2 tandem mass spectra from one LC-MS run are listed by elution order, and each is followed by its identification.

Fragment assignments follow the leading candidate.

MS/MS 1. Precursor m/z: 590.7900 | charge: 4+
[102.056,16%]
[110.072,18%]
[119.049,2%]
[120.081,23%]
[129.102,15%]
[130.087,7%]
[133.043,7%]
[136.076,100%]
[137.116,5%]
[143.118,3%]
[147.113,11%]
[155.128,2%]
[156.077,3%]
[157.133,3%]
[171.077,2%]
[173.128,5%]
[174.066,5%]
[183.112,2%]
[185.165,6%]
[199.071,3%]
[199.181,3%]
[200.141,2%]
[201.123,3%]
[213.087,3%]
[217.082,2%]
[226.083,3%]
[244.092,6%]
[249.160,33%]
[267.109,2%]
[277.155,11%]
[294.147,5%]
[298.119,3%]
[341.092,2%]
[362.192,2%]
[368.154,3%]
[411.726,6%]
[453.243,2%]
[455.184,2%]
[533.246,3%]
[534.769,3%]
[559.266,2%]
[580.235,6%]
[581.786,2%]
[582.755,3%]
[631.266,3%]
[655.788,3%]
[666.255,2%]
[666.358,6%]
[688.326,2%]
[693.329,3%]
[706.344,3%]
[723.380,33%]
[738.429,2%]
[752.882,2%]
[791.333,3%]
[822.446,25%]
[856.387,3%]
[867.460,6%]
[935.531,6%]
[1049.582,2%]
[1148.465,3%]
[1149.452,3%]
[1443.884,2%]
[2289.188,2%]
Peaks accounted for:
* 147.11 = y1 +K
* 666.36 = y5
* 723.38 = y6 +G
* 362.19 = y6++
* 822.45 = y7 +V
* 411.73 = y7++
* 935.53 = y8 +I
* 1049.58 = y9 +N
* 277.16 = b2 +YL
* 856.39 = b7
* 655.79 = b11++
* 129.10 = y1-H2O
* 130.09 = y1-NH3
* 706.34 = y6-NH3
* 582.76 = b10-NH3++
* 249.16 = a2
* 213.09 = internal PD
* 226.08 = internal NE-H2O
* 244.09 = internal NE
* 267.11 = internal EH
* 368.15 = internal TEH
* 102.06 = E immonium
* 110.07 = H immonium
* 136.08 = Y immonium
Putative peptide: YLTEHPDPNNENIVGYNNKK at M+1 0.90
Protein: Pre-mRNA-processing-splicing factor 8 (PRPF8, Q6P2Q9); Measured neutral mass: 2359.131 Da (M+1 peak)

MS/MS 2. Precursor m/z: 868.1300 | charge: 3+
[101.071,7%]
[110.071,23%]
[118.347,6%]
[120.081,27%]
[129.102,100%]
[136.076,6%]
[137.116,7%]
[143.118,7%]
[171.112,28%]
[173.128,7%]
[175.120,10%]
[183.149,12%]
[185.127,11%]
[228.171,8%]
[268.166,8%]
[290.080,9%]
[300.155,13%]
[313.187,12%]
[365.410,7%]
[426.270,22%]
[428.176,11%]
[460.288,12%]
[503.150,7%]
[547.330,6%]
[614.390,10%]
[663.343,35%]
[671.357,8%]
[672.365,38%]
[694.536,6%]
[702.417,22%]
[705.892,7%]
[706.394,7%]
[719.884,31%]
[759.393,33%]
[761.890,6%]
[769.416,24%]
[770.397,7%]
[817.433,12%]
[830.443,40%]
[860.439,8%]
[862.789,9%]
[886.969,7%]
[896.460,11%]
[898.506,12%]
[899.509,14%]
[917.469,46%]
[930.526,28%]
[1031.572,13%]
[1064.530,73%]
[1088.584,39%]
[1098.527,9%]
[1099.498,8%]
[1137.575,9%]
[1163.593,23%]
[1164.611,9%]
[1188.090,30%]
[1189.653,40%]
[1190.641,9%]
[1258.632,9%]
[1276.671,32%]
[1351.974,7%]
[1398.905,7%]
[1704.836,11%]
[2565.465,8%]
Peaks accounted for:
* 175.12 = y1 +R
* 460.29 = y4 +ATI
* 672.37 = y6 +PD
* 759.39 = y7 +S
* 830.44 = y8 +A
* 917.47 = y9 +S
* 1064.53 = y10 +F
* 1163.59 = y11 +V
* 1276.67 = y12 +L
* 228.17 = b2 +KV
* 614.39 = b6
* 898.51 = b8 +FH
* 663.34 = b12++
* 719.88 = b13++ +L
* 769.42 = b14++ +V
* 428.18 = internal PSQD
* 101.07 = Q immonium
* 110.07 = H immonium
* 120.08 = F immonium
* 899.51 = b8 isotope
Putative peptide: KVTSVVFHPSQDLVFSASPDATIR at M+1 0.90
Protein: Pre-mRNA-processing factor 19 (PRPF19, Q9UMS4); Measured neutral mass: 2601.368 Da (M+1 peak)

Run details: Organism of origin: Homo sapiens. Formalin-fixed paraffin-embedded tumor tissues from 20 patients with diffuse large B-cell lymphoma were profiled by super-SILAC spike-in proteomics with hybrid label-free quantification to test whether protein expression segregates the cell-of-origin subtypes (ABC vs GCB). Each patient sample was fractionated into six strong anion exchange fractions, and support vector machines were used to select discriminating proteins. Experimental condition: material: formalin-fixed paraffin-embedded tumor tissue; clinical group: diffuse large B-cell lymphoma; mixed: patient tumor and super-SILAC cell line standard; extract: tryptic peptides, strong anion exchange fractionation. Enzyme: trypsin. MS2 fragmentation method: HCD.